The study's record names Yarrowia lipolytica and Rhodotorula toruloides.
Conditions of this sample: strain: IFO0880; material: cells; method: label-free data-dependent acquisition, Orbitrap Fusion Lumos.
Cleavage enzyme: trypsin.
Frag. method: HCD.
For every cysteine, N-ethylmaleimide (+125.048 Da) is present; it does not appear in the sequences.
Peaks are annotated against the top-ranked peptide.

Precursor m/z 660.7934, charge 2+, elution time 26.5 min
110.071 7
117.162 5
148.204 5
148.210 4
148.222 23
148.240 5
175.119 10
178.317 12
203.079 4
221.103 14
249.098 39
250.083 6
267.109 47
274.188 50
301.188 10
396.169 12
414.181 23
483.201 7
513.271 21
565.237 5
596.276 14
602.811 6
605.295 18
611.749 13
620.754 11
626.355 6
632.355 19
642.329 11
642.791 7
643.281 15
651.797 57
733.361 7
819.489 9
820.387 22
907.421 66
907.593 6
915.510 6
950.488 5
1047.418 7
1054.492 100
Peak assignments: 110.071 imm(H); 175.119 y1; 249.098 b2-H2O; 267.109 b2; 274.188 y2; 396.169 b3-H2O; 414.181 b3; 483.201 b4-H2O; 565.237 b10-NH3^2; 596.276 y10^2; 605.295 y5; 651.797 p-H2O^2; 733.361 y6; 820.387 y7; 907.421 y8; 1047.418 b9; 1054.492 y9
Top hit: EHFSSQSEDVR, 0.99
Modifications: none; Formula: C54H81N17O22; Monoisotopic mass: 1319.5742 Da; Mass error: -1.5 ppm; Intensity explained: 69%; Cleavages seen: 8 of 10; Observed mass: 1319.572 Da